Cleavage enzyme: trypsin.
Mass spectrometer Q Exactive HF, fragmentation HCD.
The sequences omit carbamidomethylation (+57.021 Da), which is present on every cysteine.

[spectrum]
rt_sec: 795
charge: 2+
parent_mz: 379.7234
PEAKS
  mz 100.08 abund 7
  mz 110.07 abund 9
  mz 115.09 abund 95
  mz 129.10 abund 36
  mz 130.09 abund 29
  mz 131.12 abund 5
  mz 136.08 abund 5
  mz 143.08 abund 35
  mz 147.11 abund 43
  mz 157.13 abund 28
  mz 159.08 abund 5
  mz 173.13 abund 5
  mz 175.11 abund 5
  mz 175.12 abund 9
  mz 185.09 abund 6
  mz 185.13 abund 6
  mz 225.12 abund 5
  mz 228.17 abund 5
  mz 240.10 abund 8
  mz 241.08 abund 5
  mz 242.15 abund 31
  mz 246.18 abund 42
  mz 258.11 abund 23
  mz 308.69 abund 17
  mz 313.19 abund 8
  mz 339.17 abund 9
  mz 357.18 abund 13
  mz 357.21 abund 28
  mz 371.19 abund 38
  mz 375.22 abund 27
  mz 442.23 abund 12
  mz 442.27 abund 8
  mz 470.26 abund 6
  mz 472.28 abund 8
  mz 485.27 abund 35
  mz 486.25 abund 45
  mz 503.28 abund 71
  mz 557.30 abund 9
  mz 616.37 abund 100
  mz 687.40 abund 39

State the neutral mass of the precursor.
That works out to 757.432 Da: (m/z − 1.00728) × 2.

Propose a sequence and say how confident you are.
#1 AAIQEVK (0.99)

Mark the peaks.
147.11 is y1; 246.18 is y2; 375.22 is y3; 503.28 is y4; 616.37 is y5; 308.69 is y5(2+); 687.40 is y6; 143.08 is b2; 129.10 is y1-H2O; 130.09 is y1-NH3; 357.21 is y3-H2O; 485.27 is y4-H2O; 486.25 is y4-NH3; 115.09 is a2; 228.17 is a3; 157.13 is internal AI-CO; 185.13 is internal AI; 240.10 is internal QE-H2O; 242.15 is internal IQ; 258.11 is internal QE; 313.19 is internal AIQ; 339.17 is internal QEV-H2O; 357.18 is internal QEV; 371.19 is internal IQE; 442.23 is internal AIQE; 470.26 is internal IQEV

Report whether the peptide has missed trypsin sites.
The peptide contains none.

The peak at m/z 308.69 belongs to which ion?
The peak at m/z 308.69 belongs to y5(2+), i.e. the last 5 residues (IQEVK), charge 2+.

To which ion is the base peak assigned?
Ion: y5. m/z: 616.37. Corresponds to the last 5 residues (IQEVK), charge 1+.

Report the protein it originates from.
Protein phosphatase 2C 57 (PPH1, P49599, Arabidopsis thaliana), residues 206 to 212 (shared; other genes: 3).